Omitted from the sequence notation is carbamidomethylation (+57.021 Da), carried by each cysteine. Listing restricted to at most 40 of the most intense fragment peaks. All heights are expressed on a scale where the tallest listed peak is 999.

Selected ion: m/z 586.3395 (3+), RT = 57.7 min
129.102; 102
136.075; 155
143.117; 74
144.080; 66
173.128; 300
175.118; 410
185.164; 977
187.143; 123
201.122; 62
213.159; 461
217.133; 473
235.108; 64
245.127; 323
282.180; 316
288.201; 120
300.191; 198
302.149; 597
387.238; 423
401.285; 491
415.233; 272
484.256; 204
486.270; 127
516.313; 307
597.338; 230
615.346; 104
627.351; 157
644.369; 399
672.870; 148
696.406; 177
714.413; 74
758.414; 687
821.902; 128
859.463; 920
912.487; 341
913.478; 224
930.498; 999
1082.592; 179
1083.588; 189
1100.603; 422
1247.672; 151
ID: LVSLPFGIATNQDLIR
Confidence in the match: very strong
Modified residues: none
Chemical formula: C80H133N21O23
Theoretical neutral mass: 1755.9883 Da
Precursor error: +4.7 ppm
Share of listed intensity explained: 85%
Bond coverage: 14 of 15
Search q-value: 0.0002
From protein: Hemicentin-1 (HMCN1, Q96RW7)
Position in protein: 5538-5553
Organism: Homo sapiens
Residues whose order the peaks leave open: L1-V2
Marked peaks: 173.128: internal SL-CO, 175.118: y1, 185.164: a2, 201.122: internal SL, 213.159: b2, 217.133: internal PF-CO, 245.127: internal PF, 282.180: b3-H2O, 288.201: y2, 300.191: b3, 302.149: internal PFG, 401.285: y3, 415.233: internal LPFG, 486.270: internal PFGIA, 516.313: y4, 644.369: y5, 672.870: y12 2+, 696.406: b7-H2O, 714.413: b7, 758.414: y6, 859.463: y7, 912.487: y8-H2O, 913.478: y8-NH3, 930.498: y8, 1082.592: y10-H2O, 1083.588: y10-H2O 13C, 1100.603: y10, 1247.672: y11

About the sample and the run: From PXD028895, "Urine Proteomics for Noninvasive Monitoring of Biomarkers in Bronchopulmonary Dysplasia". This sample is of Homo sapiens origin. Sample details: material: urine; time: within 72 hours of birth; extract: MStern Blotting tryptic digest. The protein sample was treated with trypsin for digestion. Note that the data were acquired on Q Exactive with HCD fragmentation.